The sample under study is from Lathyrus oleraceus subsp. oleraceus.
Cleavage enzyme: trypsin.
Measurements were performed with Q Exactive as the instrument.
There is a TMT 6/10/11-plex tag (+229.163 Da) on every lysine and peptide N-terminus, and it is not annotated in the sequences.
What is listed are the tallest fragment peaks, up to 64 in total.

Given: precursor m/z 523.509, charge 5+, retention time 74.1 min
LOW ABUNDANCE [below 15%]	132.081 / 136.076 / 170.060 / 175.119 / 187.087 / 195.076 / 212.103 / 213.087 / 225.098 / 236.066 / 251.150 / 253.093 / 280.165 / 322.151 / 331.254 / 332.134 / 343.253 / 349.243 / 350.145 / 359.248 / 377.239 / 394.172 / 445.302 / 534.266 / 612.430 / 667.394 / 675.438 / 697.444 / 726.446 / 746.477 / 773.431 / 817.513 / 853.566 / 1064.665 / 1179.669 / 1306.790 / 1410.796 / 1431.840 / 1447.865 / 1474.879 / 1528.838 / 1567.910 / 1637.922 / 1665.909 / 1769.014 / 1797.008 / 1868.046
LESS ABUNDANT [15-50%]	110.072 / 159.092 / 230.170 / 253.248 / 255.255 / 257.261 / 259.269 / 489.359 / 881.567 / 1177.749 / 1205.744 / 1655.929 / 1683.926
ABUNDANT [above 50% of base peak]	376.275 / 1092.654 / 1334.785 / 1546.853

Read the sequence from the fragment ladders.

The neutral mass of the precursor (m/z 523.509, 5+) is 2612.509 Da.

Reading the y ions from the C-terminus, with water plus a proton (19.018) as the start:
y1 376.275: +357.257 = K(+229.16)
y2 489.359: +113.084 = L/I
y3 675.438: +186.079 = W
y4 746.477: +71.039 = A
y5 817.513: +71.036 = A
Last y ion to MH+: 1796.00 = an unassigned stretch

The b series goes from the N-terminus, and its starting value is a proton (1.007):
b1 377.239: +376.232 = F with the terminal +229.16
b3 881.567: +504.328 = possibly F + K(+229.16)
b5 1092.654: +211.087 = possibly N + P
b6 1205.744: +113.090 = L/I
b7 1334.785: +129.041 = E
b8 1431.840: +97.055 = P
b9 1546.853: +115.013 = D
b10 1683.926: +137.073 = H
b11 1797.008: +113.082 = L/I
b12 1868.046: +71.038 = A

The steps fix F[gap 504.328][gap 211.087]LEPDHLAAWLK, where a mass stands for residues that they leave open. L = Leu or Ile.

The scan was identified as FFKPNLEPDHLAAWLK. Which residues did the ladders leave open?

FK[TMT6plex] accounts for the 504.328 gap (calc. 504.326).
PN accounts for the 211.087 gap (calc. 211.096).
The whole peptide comes to 2612.509 Da, against 2612.509 measured.

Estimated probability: 99%
Assigned peaks: 110.072 imm H; 159.092 imm W; 212.103 internal PN; 213.087 internal PD; 225.098 internal DH-CO; 230.170 intact tag; 251.150 internal HL; 253.093 internal DH; 349.243 a1; 350.145 internal PDH; 359.248 y1-NH3; 376.275 y1; 377.239 b1; 489.359 y2; 534.266 internal PDHLA; 675.438 y3; 746.477 y4; 817.513 y5; 853.566 a3; 881.567 b3; 1064.665 a5; 1092.654 b5; 1177.749 a6; 1205.744 b6; 1306.790 a7; 1334.785 b7; 1431.840 b8; 1546.853 b9; 1655.929 a10; 1665.909 b10-H2O; 1683.926 b10; 1769.014 a11; 1797.008 b11; 1868.046 b12